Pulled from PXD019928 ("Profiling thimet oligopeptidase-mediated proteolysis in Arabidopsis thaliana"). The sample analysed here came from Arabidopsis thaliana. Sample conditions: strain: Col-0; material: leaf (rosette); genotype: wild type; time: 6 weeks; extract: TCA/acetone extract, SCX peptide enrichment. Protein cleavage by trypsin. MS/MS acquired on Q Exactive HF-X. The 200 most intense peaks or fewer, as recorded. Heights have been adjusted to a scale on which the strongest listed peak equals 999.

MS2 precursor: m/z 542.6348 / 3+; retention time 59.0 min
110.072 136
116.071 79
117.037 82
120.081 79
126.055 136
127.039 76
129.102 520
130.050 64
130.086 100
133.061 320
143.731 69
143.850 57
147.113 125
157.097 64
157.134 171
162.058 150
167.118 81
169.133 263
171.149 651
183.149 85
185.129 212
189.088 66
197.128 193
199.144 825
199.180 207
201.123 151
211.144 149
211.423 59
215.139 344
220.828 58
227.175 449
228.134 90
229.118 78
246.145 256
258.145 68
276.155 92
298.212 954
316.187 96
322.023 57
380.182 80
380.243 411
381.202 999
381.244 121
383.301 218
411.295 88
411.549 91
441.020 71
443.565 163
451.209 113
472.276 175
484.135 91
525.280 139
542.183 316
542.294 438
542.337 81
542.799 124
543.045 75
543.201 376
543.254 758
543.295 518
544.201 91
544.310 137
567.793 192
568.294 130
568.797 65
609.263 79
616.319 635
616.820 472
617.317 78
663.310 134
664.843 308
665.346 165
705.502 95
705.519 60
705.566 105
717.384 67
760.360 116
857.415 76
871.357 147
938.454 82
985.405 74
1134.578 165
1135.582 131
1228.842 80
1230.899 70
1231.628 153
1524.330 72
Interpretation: VVVPPPVEEAHPVEK - 99%
Monoisotopic mass: 1624.8825 Da; Mass error: +0.1 ppm; Matched intensity: 38%; From protein: Dehydrin ERD14 (ERD14, P42763); Protein positions: 143-157; Species: Arabidopsis thaliana; Neutral mass: 1624.883 Da; Termini: one end was not made by the enzyme; Stretches of unproven order: P6-V7, E8-H11, P12-V13
Matched peaks: 298.212 b3, 199.144 b2, 171.149 a2, 616.319 y11^2, 129.102 y1-18, 616.820 y11^2+i, 664.843 y12^2, 567.793 y10^2, 472.276 y4, 665.346 y12^2+i, 1134.578 y10, 443.565 y12^3, 1231.628 y11, 110.072 imm H, 663.310 internal PVEEAH, 1135.582 y10+i, 568.294 y10^2+i, 147.113 y1, 130.086 y1-17, 276.155 y2, 938.454 y8, 617.317 y11^2+2i, 258.145 y2-18, 568.797 y10^2+2i